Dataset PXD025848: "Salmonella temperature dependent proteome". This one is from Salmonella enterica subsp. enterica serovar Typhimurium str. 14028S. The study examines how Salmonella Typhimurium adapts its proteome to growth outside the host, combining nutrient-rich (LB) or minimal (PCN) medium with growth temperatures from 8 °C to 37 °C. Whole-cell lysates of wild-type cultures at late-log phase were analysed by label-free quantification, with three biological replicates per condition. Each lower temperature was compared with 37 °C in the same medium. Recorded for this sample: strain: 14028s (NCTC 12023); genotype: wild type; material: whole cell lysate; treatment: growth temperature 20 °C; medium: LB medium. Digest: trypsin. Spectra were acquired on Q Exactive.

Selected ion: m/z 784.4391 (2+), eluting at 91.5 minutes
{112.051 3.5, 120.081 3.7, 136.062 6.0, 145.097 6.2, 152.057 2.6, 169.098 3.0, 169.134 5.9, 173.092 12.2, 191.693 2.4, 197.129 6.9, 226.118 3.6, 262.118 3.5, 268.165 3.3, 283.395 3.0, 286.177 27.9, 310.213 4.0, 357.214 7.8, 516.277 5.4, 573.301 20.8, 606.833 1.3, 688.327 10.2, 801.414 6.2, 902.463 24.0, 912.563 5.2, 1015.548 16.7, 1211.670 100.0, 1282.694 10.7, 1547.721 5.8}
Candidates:
* TAIAPVITIDGPSGAGK (99%)
Calculated mass: 1566.8617 Da
Matched intensity: 87%
Neutral mass: 1566.864 Da
Residues whose order the peaks leave open: T1-A2, P5-V6, P12-K17
Annotated peaks:
| m/z | ion |
|---|---|
| 516.28 | y6 |
| 573.30 | y7 |
| 688.33 | y8 |
| 801.41 | y9 |
| 902.46 | y10 |
| 1015.55 | y11 |
| 1211.67 | y13 |
| 1282.69 | y14 |
| 173.09 | b2 |
| 286.18 | b3 |
| 357.21 | b4 |
| 268.17 | b3-H2O |
| 145.10 | a2 |
| 169.10 | internal AP |
| 169.13 | internal PV-CO |
| 197.13 | internal PV |
| 310.21 | internal PVI |